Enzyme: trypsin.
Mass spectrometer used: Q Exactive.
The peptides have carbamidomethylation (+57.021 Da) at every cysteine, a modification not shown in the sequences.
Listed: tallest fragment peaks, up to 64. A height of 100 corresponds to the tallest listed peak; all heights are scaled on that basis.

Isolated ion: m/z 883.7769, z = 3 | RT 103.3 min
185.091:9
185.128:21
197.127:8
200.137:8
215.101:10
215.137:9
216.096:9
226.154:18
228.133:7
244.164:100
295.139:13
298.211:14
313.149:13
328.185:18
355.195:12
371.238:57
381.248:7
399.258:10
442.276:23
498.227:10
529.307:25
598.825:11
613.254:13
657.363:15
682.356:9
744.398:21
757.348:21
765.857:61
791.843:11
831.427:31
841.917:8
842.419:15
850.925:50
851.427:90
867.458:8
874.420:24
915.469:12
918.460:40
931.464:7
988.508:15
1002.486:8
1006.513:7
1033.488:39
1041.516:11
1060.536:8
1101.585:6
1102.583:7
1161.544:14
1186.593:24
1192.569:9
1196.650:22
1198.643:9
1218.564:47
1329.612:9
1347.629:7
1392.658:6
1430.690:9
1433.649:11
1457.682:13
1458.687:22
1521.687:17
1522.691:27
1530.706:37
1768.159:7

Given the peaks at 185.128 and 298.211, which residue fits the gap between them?
That is a gap of 113.083, so it matches leucine or isoleucine (L/I) (residue mass 113.084).

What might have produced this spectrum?
1. ALLTQSTGFSLPSQGQDSSSQSAPVR, 99%

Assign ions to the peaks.
ion	m/z
y3	371.238
y4	442.276
y5	529.307
y6	657.363
y7	744.398
y8	831.427
y9	918.460
y10	1033.488
y11	1161.544
y12	1218.564
y14	1433.649
y15	1530.706
y15++	765.857
b2	185.128
b3	298.211
b4	399.258
b10	1006.513
y15-NH3++	757.348
b4-H2O	381.248
b10-H2O	988.508
b11-H2O	1101.585
b12-H2O	1198.643
internal PS	185.091
internal PV	197.127
internal LT	215.137
internal QS	216.096
internal PSQ-H2O	295.139
internal PSQ	313.149
internal SAPV	355.195
internal PSQGQ	498.227
internal PSQGQD	613.254
b11-H2O iso1	1102.583

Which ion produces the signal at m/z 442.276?
m/z 442.276 is labelled y4, which refers to the last 4 residues (APVR), charge 1+.

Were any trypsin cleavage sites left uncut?
No.